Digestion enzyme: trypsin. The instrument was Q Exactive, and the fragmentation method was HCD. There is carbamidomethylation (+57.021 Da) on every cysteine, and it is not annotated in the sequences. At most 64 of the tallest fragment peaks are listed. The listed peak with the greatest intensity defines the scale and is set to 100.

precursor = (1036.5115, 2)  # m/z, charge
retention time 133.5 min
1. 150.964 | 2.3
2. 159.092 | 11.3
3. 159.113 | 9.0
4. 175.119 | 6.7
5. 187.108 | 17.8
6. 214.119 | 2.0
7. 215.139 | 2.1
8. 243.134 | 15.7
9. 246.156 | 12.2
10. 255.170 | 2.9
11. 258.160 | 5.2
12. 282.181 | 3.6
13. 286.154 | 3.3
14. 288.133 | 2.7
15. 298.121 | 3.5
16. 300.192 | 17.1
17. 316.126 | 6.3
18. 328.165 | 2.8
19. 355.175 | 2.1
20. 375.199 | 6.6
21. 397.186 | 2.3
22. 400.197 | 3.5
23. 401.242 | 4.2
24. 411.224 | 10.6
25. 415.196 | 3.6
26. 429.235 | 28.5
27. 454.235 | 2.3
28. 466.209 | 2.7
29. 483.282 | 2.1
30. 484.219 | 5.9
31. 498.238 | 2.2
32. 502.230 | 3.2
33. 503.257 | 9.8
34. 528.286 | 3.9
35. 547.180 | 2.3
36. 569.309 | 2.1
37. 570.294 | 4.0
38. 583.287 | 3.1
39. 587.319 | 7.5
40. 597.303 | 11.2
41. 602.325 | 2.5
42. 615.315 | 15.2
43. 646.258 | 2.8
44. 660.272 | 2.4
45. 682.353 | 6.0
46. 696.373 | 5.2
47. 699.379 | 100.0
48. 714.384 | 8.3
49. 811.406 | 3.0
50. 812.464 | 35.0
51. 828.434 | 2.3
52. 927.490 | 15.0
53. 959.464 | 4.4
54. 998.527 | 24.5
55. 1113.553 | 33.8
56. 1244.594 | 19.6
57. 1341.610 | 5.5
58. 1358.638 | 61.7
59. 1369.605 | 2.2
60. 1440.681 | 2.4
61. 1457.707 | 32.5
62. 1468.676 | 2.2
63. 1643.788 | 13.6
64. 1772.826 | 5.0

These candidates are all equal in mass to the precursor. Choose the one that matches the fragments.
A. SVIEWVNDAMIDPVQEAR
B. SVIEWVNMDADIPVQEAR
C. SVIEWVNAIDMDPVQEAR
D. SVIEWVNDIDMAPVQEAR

Candidate B: SVIEWVNMDADIPVQEAR.

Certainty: near certain
Ion assignments: 699.379 y6 | 1358.638 y12 | 812.464 y7 | 1113.553 y10 | 1457.707 y13 | 429.235 b4 | 998.527 y9 | 1244.594 y11 | 187.108 b2 | 300.192 b3 | 243.134 internal IE | 615.315 b5 | 927.490 y8 | 1643.788 y14 | 246.156 y2 | 159.092 imm. W | 597.303 b5-H2O | 411.224 b4-H2O | 503.257 y4 | 159.113 a2 | 714.384 b6 | 587.319 a5 | 175.119 y1 | 375.199 y3 | 682.353 y6-NH3 | 1341.610 y12-NH3 | 258.160 internal WV-CO | 696.373 b6-H2O | 1772.826 y15 | 959.464 b8 | 401.242 a4 | 528.286 internal VIEW | 415.196 internal EWV | 282.181 b3-H2O | 400.197 internal WVN | 286.154 internal WV | 811.406 b7-NH3 | 602.325 y5 | 1440.681 y13-NH3 | 397.186 internal EWV-H2O | 215.139 internal IE-CO | 214.119 internal VN